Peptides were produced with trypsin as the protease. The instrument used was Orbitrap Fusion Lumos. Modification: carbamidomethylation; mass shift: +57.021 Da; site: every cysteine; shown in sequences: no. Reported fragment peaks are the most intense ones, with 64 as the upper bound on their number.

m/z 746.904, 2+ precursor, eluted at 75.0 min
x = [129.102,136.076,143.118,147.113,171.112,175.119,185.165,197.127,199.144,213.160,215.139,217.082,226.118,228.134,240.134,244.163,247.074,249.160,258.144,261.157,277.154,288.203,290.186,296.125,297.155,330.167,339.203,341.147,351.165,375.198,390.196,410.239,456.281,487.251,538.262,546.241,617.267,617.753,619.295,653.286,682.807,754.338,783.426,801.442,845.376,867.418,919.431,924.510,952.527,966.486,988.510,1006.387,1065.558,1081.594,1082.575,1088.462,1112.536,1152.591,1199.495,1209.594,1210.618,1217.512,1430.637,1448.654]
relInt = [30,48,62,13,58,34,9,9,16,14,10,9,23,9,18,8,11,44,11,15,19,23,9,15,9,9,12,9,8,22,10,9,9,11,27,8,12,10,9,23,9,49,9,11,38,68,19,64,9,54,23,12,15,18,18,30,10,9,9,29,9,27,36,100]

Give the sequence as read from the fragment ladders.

The precursor's neutral mass is 1491.793 Da, given m/z 746.904 and charge 2+.

y series | from C-terminus | start H2O + H+ (19.018):
y1 147.113: +128.095 = K
y2 261.157: +114.044 = N
y3 375.198: +114.041 = N
y4 538.262: +163.064 = Y
y5 653.286: +115.024 = D
y6 754.338: +101.052 = T
y7 867.418: +113.080 = L/I
y8 966.486: +99.068 = V
y9 1065.558: +99.072 = V
y10 1152.591: +87.033 = S
y11 1209.594: +57.003 = G
Whole peptide (MH+) minus the last y ion: 283.21 = a gap, left open

Sequence with mass gaps: (283.21 Da)GSVVLTDYNNK. L is written for L/I.

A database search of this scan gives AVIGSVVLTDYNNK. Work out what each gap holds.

283.21: AVI, 283.190 by calculation
The whole peptide comes to 1491.793 Da, against 1491.793 measured.

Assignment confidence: confident
Annotated peaks:
867.42  y7
143.12  a2
171.11  b2
966.49  y8
754.34  y6
136.08  immonium Y
129.10  y1-H2O
1209.59  y11
538.26  y4
653.29  y5
375.20  y3
240.13  int IGS-H2O
1065.56  y9
261.16  y2
147.11  y1
258.14  int IGS
330.17  int LTD
410.24  b5-H2O
1152.59  y10